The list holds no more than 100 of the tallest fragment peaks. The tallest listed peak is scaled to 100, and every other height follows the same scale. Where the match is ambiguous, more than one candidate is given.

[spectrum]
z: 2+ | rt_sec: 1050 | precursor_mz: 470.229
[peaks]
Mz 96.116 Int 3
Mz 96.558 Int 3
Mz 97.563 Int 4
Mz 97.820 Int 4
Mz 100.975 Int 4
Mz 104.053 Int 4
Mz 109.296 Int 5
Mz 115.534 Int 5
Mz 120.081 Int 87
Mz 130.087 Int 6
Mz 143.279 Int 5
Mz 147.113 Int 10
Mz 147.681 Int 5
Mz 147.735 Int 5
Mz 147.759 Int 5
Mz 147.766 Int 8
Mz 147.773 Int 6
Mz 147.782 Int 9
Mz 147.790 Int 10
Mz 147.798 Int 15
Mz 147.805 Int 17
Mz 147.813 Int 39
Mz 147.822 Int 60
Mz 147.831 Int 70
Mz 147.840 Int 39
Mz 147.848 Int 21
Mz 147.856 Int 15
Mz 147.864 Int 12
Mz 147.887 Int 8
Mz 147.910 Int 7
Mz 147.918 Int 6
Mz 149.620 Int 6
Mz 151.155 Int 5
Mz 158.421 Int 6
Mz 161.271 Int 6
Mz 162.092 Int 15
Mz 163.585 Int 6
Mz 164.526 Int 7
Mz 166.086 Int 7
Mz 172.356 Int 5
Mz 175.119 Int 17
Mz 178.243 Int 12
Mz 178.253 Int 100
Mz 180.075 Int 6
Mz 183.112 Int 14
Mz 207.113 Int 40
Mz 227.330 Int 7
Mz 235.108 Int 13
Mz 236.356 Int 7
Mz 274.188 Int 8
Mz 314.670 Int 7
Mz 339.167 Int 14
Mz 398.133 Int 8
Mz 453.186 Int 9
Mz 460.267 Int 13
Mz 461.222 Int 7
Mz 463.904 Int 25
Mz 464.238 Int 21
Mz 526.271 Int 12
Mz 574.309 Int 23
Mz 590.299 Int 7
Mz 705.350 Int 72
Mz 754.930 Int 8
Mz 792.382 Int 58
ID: YAMNWVR, 98%
Chemical formula: C43H62N12O10S | Bond coverage: 5 of 6 | From protein: Immunoglobulin heavy variable 7-4-1 (IGHV7-4-1, A0A0J9YVY3) | Taxon: Homo sapiens | Observed mass: 938.443 Da | Order taken from the database: Y1-A2
Annotation: 104.05 = imm M | 175.12 = y1 | 207.11 = a2 | 235.11 = b2 | 274.19 = y2 | 460.27 = y3 | 461.22 = parent-H2O++ | 574.31 = y4 | 705.35 = y5

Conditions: The sample comes from Homo sapiens. Enzyme: trypsin. Instrument: Orbitrap Fusion Lumos, HCD.